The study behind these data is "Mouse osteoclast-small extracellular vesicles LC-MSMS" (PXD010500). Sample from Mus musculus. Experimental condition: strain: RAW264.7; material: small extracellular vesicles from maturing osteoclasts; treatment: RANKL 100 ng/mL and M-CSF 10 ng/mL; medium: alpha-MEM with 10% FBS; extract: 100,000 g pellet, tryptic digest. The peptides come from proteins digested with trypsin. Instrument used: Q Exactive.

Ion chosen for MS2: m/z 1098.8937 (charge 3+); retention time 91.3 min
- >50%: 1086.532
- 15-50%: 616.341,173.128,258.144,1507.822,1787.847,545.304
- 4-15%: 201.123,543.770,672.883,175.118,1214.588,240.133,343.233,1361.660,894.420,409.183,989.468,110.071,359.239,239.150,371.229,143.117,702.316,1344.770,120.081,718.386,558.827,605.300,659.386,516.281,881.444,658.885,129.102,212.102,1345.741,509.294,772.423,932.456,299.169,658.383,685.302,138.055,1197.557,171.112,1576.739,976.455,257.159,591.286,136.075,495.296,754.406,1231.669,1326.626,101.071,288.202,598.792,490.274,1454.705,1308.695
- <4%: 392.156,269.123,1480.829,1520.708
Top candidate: SIGIQKPVGHVDIYPNGGTFQPGC(+57.02)NIGEAIR
Probability correct: 0.99
Lower-ranked matches: none in contention
Calculated monoisotopic mass: 3293.6615 Da
Cleavages seen: 20 of 30
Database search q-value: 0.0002
Order not shown by the fragments: S1-I2, Q5-H10, P15-N16, G17-T19, G27-E28
Marked peaks:
175.118 → y_1
288.202 → y_2
359.239 → y_3
545.304 → y_5
658.383 → y_6
772.423 → y_7
932.456 → y_8
989.468 → y_9
1086.532 → y_10
543.770 → y_10++
1214.588 → y_11
1361.660 → y_12
1576.739 → y_15
1787.847 → y_17
894.420 → y_17++
201.123 → b_2
258.144 → b_3
371.229 → b_4
509.294 → b_10++
558.827 → b_11++
1231.669 → b_12
616.341 → b_12++
1344.770 → b_13
672.883 → b_13++
1507.822 → b_14
754.406 → b_14++
1197.557 → y_11-NH3
598.792 → y_11-H2O++
240.133 → b_3-H2O
173.128 → a_2
343.233 → a_4
143.117 → int IG-CO
171.112 → int IG
212.102 → int PN
257.159 → int QK
269.123 → int PNG
299.169 → int GIQ
409.183 → int GHVD
490.274 → int PVGHV
605.300 → int PVGHVD
101.071 → imm(Q)
110.071 → imm(H)
120.081 → imm(F)
136.075 → imm(Y)